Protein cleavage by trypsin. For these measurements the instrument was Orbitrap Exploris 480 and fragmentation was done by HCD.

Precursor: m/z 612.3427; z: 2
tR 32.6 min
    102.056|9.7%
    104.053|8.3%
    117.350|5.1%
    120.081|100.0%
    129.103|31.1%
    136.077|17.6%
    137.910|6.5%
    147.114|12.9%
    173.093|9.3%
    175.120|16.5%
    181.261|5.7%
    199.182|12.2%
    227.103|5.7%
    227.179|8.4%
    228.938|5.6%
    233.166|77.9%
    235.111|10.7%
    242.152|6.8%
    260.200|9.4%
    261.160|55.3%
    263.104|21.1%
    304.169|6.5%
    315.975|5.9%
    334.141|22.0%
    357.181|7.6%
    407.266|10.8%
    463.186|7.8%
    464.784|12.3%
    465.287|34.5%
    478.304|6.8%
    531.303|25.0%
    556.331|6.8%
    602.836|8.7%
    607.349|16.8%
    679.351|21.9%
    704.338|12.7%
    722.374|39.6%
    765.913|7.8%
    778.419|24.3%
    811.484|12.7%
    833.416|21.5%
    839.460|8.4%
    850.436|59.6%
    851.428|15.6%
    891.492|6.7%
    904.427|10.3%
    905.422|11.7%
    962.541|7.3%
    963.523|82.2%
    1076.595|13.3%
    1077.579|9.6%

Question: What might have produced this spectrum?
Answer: FLIQDEAFLK
Confidence: 0.99

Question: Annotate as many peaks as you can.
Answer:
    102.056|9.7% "Imm-E"
    104.053|8.3% "n/a"
    117.350|5.1% "n/a"
    120.081|100.0% "Imm-F"
    129.103|31.1% "y1-H2O"
    136.077|17.6% "n/a"
    137.910|6.5% "n/a"
    147.114|12.9% "y1"
    173.093|9.3% "n/a"
    175.120|16.5% "n/a"
    181.261|5.7% "n/a"
    199.182|12.2% "int(LI-CO)"
    227.103|5.7% "n/a"
    227.179|8.4% "int(LI)"
    228.938|5.6% "n/a"
    233.166|77.9% "a2"
    235.111|10.7% "n/a"
    242.152|6.8% "int(IQ)"
    260.200|9.4% "y2"
    261.160|55.3% "b2"
    263.104|21.1% "n/a"
    304.169|6.5% "n/a"
    315.975|5.9% "n/a"
    334.141|22.0% "n/a"
    357.181|7.6% "int(IQD)"
    407.266|10.8% "y3"
    463.186|7.8% "int(DEAF)"
    464.784|12.3% "n/a"
    465.287|34.5% "n/a"
    478.304|6.8% "y4"
    531.303|25.0% "n/a"
    556.331|6.8% "n/a"
    602.836|8.7% "n/a"
    607.349|16.8% "y5"
    679.351|21.9% "n/a"
    704.338|12.7% "n/a"
    722.374|39.6% "y6"
    765.913|7.8% "n/a"
    778.419|24.3% "n/a"
    811.484|12.7% "n/a"
    833.416|21.5% "y7-NH3"
    839.460|8.4% "n/a"
    850.436|59.6% "y7"
    851.428|15.6% "n/a"
    891.492|6.7% "n/a"
    904.427|10.3% "n/a"
    905.422|11.7% "n/a"
    962.541|7.3% "n/a"
    963.523|82.2% "y8"
    1076.595|13.3% "y9"
    1077.579|9.6% "b9"

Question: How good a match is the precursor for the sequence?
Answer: The calculated value is m/z 612.3372, and the resulting error is +9.0 ppm.